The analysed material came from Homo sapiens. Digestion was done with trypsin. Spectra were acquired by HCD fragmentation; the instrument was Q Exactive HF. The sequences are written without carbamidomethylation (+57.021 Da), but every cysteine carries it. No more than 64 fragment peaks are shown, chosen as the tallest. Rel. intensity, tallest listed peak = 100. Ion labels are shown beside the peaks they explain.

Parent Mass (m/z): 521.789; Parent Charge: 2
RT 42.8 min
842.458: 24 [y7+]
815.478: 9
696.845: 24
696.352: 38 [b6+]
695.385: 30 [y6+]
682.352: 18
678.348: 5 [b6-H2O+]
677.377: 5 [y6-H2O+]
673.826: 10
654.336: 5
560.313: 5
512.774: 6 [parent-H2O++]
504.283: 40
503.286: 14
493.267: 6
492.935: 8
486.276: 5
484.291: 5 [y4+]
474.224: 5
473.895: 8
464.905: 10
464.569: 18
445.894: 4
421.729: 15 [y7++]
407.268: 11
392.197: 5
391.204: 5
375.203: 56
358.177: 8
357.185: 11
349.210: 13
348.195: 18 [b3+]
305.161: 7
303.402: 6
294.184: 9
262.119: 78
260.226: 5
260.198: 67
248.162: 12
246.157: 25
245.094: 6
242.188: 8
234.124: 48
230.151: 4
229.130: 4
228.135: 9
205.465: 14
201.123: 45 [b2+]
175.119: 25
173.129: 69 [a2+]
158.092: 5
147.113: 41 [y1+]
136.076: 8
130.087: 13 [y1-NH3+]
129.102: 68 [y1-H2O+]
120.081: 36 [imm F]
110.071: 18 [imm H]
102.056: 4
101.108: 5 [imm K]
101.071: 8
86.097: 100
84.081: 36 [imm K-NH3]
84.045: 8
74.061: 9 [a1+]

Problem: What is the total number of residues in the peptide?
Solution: Length: 9 residues.

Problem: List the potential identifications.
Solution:
#1 TVFPNHTVK	90%
#2 TVFPNHVTK	5%

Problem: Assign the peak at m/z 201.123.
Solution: m/z 201.123 is labelled b2+, which refers to the first 2 residues (TV), charge 1+.

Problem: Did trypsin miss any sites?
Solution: No missed cleavages.

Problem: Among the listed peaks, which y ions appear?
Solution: y1, y4, y6 and y7.